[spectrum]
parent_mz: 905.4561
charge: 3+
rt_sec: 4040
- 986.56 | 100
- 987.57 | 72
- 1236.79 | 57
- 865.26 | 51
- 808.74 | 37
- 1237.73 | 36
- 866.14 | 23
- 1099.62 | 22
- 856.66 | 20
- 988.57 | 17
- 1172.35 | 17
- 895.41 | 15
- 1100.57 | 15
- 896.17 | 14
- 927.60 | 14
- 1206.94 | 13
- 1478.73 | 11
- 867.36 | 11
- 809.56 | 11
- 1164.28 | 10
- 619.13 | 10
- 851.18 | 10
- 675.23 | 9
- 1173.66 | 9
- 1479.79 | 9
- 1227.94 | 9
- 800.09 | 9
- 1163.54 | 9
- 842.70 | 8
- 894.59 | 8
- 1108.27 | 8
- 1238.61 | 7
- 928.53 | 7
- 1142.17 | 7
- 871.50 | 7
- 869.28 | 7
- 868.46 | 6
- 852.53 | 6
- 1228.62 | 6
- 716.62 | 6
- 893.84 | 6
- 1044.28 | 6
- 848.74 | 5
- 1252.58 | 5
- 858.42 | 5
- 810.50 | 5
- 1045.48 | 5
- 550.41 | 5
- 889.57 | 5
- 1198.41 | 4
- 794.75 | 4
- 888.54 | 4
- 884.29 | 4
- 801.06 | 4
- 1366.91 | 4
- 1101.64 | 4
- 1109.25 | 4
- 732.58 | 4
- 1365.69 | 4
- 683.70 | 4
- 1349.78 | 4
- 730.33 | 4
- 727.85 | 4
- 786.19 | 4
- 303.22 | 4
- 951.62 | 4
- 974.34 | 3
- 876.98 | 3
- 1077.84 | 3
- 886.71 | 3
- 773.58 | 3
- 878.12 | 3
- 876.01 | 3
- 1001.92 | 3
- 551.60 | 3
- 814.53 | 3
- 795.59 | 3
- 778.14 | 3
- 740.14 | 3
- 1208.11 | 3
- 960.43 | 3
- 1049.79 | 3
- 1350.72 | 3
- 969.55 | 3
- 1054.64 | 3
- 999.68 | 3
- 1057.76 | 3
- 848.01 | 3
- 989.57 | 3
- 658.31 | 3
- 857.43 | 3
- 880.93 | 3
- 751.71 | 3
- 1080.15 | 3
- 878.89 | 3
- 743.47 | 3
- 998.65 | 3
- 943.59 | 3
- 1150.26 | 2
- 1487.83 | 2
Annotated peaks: 303.22 = y2, 889.57 = y7, 986.56 = y8, 1099.62 = y9, 619.13 = y10^2, 1349.78 = y11, 951.62 = y15^2, 1044.28 = y17^2, 1108.27 = y18^2, 1172.35 = y19^2, 960.43 = b8, 1252.58 = b10, 1365.69 = b11, 1478.73 = b12, 808.74 = b13^2, 865.26 = b14^2, 1142.17 = b19^2, 1206.94 = b20^2, 871.50 = y7-H2O, 1227.94 = y20-H2O^2, 675.23 = y11^2 or b11-NH3^2, 1163.54 = y19-H2O^2 or y19-NH3^2, 1236.79 = y10 or y20^2, 987.57 = y8 isotope, 1100.57 = y9 isotope, 1350.72 = y11 isotope, 1479.79 = b12 isotope
Proposed peptide: NKEQQNAFYEILHLPNLTEEQR
Posterior probability: 99%
Next best: nothing close
From protein: Immunoglobulin G-binding protein A (spa, P38507)
Residues: 275-296
Taxon: Staphylococcus aureus
Neutral mass: 2713.346 Da

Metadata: The sample comes from Homo sapiens. Conditions of this sample: material: breast cancer cell line chromatin; extract: chromatin immunoprecipitation (RIME). Protease used: trypsin. Mass spectrometer LTQ Orbitrap Velos, fragmentation CID. Fragment tolerance: 0.5 m/z.